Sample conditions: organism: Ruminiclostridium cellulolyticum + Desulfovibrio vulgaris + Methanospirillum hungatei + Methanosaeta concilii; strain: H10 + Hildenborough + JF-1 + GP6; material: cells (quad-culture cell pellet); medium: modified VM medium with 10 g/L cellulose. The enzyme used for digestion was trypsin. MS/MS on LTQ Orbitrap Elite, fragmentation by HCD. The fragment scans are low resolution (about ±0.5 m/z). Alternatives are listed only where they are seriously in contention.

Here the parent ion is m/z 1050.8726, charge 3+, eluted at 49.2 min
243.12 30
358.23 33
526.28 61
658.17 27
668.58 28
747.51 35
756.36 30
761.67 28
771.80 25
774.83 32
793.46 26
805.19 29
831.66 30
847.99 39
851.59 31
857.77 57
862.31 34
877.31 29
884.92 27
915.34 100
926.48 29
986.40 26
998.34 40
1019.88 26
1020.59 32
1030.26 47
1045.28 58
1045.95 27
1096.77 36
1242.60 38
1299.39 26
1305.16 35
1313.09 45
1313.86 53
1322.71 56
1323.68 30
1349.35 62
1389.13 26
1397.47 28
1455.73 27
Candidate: KLVLTLGYSHPVEM(ox)EDPEGIATEVPAPNK (prob. 90%)
Elemental formula: C140H224N34O46S | Calculated mass: 3149.5955 Da | Precursor error: +0.2 ppm | Explained intensity: 42% | Backbone bonds with an ion: 8 of 28 | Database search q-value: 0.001 | Protein's organism: Ruminiclostridium cellulolyticum
Fragment assignments:
b16^2	915.34
y25^2	1349.35
y5	526.28
b15^2 or y16^2	857.77
y13	1322.71
b24^2	1313.09
y11	1096.77
y3	358.23
y13 M+1	1323.68
y2-H2O	243.12
y9	926.48
b26^2	1397.47
b6	668.58
y19^2	1019.88